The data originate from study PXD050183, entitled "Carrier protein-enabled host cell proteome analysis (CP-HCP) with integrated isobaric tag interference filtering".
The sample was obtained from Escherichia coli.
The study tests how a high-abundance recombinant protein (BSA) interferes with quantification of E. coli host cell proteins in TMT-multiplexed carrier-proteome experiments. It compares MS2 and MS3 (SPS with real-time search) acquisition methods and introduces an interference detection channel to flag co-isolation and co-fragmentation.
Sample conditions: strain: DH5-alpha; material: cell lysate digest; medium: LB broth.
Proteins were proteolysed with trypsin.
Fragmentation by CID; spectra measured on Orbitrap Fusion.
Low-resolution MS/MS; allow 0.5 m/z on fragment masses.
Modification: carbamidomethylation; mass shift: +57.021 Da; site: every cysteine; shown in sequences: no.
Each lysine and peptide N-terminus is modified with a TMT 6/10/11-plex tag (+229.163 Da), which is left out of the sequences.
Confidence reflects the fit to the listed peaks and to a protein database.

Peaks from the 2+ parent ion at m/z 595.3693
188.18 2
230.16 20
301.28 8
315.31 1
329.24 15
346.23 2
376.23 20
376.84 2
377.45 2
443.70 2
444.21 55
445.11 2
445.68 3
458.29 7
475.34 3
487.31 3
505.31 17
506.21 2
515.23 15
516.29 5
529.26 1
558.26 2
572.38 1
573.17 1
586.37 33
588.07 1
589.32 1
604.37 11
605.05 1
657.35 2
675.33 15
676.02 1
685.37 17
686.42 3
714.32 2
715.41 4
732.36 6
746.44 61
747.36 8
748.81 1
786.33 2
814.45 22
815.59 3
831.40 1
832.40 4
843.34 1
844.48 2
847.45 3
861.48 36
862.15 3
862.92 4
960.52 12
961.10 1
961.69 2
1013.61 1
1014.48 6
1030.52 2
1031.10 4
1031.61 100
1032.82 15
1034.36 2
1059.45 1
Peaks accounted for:
m/z 301.28: a1
m/z 329.24: b1
m/z 376.23: y1
m/z 444.21: b2
m/z 445.11: b2 isotope
m/z 505.31: y2
m/z 506.21: y2 isotope
m/z 515.23: b3
m/z 516.29: b3 isotope
m/z 558.26: a4
m/z 604.37: y3
m/z 675.33: y4
m/z 685.37: b5
m/z 686.42: b5 isotope
m/z 746.44: y5
m/z 747.36: y5 isotope
m/z 814.45: b6
m/z 815.59: b6 isotope
m/z 861.48: y6
Interpretation: VDAAVEK
How sure: 0.99
PTMs: only the fixed ones; Elemental formula: C47[13C]8H94N10[15N]2O16; Theoretical neutral mass: 1188.7120 Da; Error: +10.1 ppm; Bonds covered: 6 of 6; Protein match: Isocitrate dehydrogenase [NADP] (icd, P08200); Protein positions: 49-55; Termini: one end was not made by the enzyme; Order not shown by the fragments: none